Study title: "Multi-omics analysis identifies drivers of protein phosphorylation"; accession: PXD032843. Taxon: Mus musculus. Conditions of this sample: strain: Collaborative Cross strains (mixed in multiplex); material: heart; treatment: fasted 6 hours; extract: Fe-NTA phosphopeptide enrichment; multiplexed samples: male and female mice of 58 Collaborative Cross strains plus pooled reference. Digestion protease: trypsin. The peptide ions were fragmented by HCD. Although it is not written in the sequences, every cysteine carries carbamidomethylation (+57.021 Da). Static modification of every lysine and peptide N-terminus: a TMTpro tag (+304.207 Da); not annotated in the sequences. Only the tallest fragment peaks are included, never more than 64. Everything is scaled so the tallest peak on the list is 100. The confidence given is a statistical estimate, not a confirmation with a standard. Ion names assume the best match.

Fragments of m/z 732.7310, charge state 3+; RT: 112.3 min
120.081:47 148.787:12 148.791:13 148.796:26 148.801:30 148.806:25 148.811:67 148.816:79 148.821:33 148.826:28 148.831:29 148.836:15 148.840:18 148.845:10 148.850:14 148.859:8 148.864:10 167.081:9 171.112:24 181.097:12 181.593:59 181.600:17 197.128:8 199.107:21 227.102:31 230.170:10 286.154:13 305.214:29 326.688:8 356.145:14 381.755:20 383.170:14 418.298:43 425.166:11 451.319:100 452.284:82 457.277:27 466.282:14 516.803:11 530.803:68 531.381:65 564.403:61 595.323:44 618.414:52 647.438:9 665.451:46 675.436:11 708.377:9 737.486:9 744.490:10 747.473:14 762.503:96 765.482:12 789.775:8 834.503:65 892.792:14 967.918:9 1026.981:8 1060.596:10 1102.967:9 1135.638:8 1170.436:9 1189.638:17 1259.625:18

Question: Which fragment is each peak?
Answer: 451.319 -> y1, 564.403 -> y2, 665.451 -> y3, 762.503 -> y4, 381.755 -> y4 2+, 418.298 -> b1, 531.381 -> b2, 618.414 -> b3, 765.482 -> b4, 647.438 -> y3-H2O, 744.490 -> y4-H2O, 747.473 -> b4-H2O, 834.503 -> b5-H3PO4, 1060.596 -> b7-H3PO4, 1189.638 -> b8-H3PO4, 737.486 -> a4, 356.145 -> int. PEE, 120.081 -> immonium F, 305.214 -> tag ion

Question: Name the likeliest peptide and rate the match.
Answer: LLSFS(ph)PEEFPTLK - confident, 99%

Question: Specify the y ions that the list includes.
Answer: y1, y2, y3 and y4.

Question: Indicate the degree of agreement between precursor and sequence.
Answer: That is an error of -2.9 ppm, since the calculated m/z is 732.7331.

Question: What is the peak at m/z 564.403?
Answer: The peak at m/z 564.403 is the ion y2, which here means the last 2 residues (LK), charge 1+.